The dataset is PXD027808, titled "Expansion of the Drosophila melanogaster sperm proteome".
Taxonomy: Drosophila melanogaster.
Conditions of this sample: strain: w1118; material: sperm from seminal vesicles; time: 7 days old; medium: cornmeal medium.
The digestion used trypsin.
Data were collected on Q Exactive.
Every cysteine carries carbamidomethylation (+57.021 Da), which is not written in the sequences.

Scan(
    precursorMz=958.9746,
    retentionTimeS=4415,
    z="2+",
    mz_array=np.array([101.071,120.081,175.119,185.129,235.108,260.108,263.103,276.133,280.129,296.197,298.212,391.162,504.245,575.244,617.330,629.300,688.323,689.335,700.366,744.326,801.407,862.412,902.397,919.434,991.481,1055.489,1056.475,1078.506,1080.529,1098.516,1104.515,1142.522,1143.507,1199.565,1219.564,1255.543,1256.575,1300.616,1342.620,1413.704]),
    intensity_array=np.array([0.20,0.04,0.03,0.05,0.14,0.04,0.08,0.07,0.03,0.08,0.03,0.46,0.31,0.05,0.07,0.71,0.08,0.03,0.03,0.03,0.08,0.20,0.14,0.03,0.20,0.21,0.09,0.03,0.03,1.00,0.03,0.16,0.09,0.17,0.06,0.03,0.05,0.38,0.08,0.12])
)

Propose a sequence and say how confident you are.
DFQILTTPVGTDPNENR
Probability: 0.99
Alternative assignments: nothing close

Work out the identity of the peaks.
175.119: y1; 629.300: y5; 744.326: y6; 902.397: y8; 1098.516: y10; 1199.565: y11; 1300.616: y12; 1413.704: y13; 263.103: b2; 391.162: b3; 504.245: b4; 617.330: b5; 700.366: b6-H2O; 801.407: b7-H2O; 235.108: a2; 276.133: int. FQ; 101.071: imm. Q; 120.081: imm. F

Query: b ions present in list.
b2, b3, b4 and b5.